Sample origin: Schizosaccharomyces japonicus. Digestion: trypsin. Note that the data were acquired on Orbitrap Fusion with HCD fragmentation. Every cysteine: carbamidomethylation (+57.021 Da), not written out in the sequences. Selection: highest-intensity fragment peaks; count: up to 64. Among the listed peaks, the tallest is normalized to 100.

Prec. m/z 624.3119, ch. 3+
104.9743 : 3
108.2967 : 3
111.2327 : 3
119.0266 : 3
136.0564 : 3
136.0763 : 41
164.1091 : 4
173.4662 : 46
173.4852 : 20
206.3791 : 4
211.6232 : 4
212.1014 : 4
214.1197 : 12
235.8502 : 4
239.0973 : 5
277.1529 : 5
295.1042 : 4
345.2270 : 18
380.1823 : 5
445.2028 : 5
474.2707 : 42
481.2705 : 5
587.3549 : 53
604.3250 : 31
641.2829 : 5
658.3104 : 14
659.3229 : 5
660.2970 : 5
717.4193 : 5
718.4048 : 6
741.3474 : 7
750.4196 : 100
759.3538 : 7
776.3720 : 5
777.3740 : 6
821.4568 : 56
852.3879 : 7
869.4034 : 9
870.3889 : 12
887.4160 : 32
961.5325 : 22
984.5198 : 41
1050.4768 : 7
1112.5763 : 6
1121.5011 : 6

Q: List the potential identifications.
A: VNLDTDTQYAYLEGIR (confidence 0.99)

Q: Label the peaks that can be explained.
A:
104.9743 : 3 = ?
108.2967 : 3 = ?
111.2327 : 3 = ?
119.0266 : 3 = ?
136.0564 : 3 = ?
136.0763 : 41 = Y immonium
164.1091 : 4 = ?
173.4662 : 46 = ?
173.4852 : 20 = ?
206.3791 : 4 = ?
211.6232 : 4 = ?
212.1014 : 4 = ?
214.1197 : 12 = b2
235.8502 : 4 = ?
239.0973 : 5 = ?
277.1529 : 5 = ?
295.1042 : 4 = ?
345.2270 : 18 = y3
380.1823 : 5 = ?
445.2028 : 5 = ?
474.2707 : 42 = y4
481.2705 : 5 = ?
587.3549 : 53 = y5
604.3250 : 31 = ?
641.2829 : 5 = b6-NH3
658.3104 : 14 = b6
659.3229 : 5 = ?
660.2970 : 5 = ?
717.4193 : 5 = ?
718.4048 : 6 = ?
741.3474 : 7 = b7-H2O
750.4196 : 100 = y6
759.3538 : 7 = b7
776.3720 : 5 = ?
777.3740 : 6 = ?
821.4568 : 56 = y7
852.3879 : 7 = ?
869.4034 : 9 = b8-H2O
870.3889 : 12 = b8-NH3
887.4160 : 32 = b8
961.5325 : 22 = ?
984.5198 : 41 = y8
1050.4768 : 7 = b9
1112.5763 : 6 = y9
1121.5011 : 6 = ?